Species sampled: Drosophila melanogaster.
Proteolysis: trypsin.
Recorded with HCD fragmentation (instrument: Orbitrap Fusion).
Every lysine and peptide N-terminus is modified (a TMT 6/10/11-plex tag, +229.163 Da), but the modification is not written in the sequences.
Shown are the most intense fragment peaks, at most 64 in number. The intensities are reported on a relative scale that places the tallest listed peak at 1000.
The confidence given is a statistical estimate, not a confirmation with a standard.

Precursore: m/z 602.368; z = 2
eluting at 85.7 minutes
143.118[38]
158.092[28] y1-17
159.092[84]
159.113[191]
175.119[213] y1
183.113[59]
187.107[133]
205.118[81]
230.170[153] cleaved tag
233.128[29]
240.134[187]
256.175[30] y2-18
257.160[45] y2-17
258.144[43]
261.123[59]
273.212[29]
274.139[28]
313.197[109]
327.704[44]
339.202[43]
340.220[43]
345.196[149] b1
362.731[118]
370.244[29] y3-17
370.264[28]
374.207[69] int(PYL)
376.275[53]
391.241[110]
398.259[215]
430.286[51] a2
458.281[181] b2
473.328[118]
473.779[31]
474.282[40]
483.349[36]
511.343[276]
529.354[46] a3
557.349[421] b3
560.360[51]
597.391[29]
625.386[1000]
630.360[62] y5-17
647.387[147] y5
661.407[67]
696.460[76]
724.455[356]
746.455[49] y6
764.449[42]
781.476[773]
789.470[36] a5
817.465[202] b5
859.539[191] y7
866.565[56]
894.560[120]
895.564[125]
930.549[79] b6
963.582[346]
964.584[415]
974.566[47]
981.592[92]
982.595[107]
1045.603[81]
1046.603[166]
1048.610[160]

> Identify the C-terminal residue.
Arginine, R.

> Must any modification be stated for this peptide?
No, none.

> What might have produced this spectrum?
DLVPYLVR 0.99

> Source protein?
GEO08248p1 (Orcokinin, Q9W1F8), residues 92 to 99.

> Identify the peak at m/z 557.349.
The ion observed at m/z 557.349 is b3. It represents the first 3 residues (DLV), charge 1+.

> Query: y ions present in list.
y1, y5, y6 and y7.

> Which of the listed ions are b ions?
b1, b2, b3, b5 and b6.